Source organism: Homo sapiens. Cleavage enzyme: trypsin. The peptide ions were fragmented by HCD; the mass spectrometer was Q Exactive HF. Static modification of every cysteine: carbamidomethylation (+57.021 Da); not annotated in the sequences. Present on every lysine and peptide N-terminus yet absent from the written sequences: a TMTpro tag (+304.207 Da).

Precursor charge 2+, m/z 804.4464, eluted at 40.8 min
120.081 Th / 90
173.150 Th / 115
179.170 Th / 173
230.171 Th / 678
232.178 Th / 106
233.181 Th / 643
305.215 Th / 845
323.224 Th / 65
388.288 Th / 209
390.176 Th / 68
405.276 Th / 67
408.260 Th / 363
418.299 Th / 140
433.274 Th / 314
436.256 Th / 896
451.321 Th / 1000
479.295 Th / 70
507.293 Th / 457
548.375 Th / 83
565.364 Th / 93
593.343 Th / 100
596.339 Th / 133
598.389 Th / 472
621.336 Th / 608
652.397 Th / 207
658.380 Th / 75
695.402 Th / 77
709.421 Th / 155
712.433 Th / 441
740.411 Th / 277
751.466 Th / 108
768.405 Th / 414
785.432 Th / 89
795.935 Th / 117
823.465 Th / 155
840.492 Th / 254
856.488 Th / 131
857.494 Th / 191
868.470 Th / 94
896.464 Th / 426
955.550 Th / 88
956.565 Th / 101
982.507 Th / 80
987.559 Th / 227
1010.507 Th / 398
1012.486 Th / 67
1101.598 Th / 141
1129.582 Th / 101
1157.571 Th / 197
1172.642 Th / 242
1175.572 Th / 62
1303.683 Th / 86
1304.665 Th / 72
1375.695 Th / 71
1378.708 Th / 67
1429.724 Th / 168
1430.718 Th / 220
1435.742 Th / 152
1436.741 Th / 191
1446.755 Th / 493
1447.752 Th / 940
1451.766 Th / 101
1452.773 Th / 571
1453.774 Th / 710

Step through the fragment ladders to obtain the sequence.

For precursor m/z 804.4464 and charge 2+: neutral mass 1606.878 Da.

y series, C-terminal residue first, counted from water plus a proton (19.018):
y1 451.321: +432.303 = K(+304.21)
y2 598.389: +147.068 = F
y3 712.433: +114.044 = N
y4 840.492: +128.059 = Q
y5 987.559: +147.067 = F
y6 1101.598: +114.039 = N
y7 1172.642: +71.044 = A
Gap from the last y ion to MH+: 435.24 = M with the terminal +304.21

b series read N-terminus first; origin at a proton (1.007):
b1 436.256: +435.249 = M with the terminal +304.21
b2 507.293: +71.037 = A
b3 621.336: +114.043 = N
b4 768.405: +147.069 = F
b5 896.464: +128.059 = Q
b6 1010.507: +114.043 = N
b7 1157.571: +147.064 = F
The whole peptide (MH+ - H2O) lies 432.30 above the last b ion, matching K(+304.21)

Matched peptide: MANFQNFK. Calculated mass: 1606.879 Da.

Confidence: high
Fragment annotation: 451.321 = y1; 436.256 = b1; 305.215 = cleaved tag; 621.336 = b3; 598.389 = y2; 507.293 = b2; 712.433 = y3; 896.464 = b5; 768.405 = b4; 1010.507 = b6; 408.260 = a1; 740.411 = a4; 840.492 = y4; 1172.642 = y7; 987.559 = y5; 1157.571 = b7; 823.465 = y4-NH3; 1101.598 = y6; 795.935 = p-NH3 2+; 1129.582 = a7; 593.343 = a3; 868.470 = a5; 120.081 = F immonium; 982.507 = a6; 695.402 = y3-NH3; 479.295 = a2; 390.176 = internal NFQ